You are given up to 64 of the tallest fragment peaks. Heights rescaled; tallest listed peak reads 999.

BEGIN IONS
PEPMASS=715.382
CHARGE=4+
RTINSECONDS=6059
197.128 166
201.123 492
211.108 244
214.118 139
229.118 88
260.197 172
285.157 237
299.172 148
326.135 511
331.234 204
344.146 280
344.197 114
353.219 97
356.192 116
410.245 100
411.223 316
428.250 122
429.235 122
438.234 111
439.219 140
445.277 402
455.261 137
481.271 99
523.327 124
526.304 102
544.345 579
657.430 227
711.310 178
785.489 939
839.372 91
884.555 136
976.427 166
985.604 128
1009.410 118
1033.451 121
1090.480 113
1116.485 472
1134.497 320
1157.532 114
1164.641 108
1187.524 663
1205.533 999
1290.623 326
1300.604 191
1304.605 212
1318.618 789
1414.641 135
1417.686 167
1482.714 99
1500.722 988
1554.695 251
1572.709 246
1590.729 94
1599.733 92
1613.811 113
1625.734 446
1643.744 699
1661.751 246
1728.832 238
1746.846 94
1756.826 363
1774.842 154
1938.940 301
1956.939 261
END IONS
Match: EVDIPVFHDDQHGTAIVTVAGLVNALK (99%)
Mods: none | Elemental formula: C128H204N34O40 | Matched intensity: 47% | Species: Priestia megaterium | Measured neutral mass: 2857.499 Da | Residues whose order the peaks leave open: E1-V2, I4-T14, A20-G21, L26-K27
Fragment assignments:
197.13 → int. PV
201.12 → a2
211.11 → b2-18
214.12 → int. VN
229.12 → b2
260.20 → y2
285.16 → int. VNA
299.17 → int. NAL
326.14 → b3-18
331.23 → y3
344.15 → b3
344.20 → int. PVF
428.25 → y4-17
439.22 → b4-18
445.28 → y4
544.35 → y5
657.43 → y6
711.31 → int. PVFHDD
785.49 → y8
884.56 → y9
985.60 → y10
1414.64 → b12-18
1572.71 → b14-18
1590.73 → b14
1643.74 → b15-18
1661.75 → b15
1746.85 → a16
1756.83 → b16-18
1774.84 → b16
1956.94 → b18-18

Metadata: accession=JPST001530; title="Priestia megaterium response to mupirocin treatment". Sampled organism(s): Priestia megaterium NBRC 15308 = ATCC 14581. Experimental condition: strain: NBRC 15308 (ATCC 14581). Proteolysis: trypsin. Measurements were performed with Q Exactive as the instrument.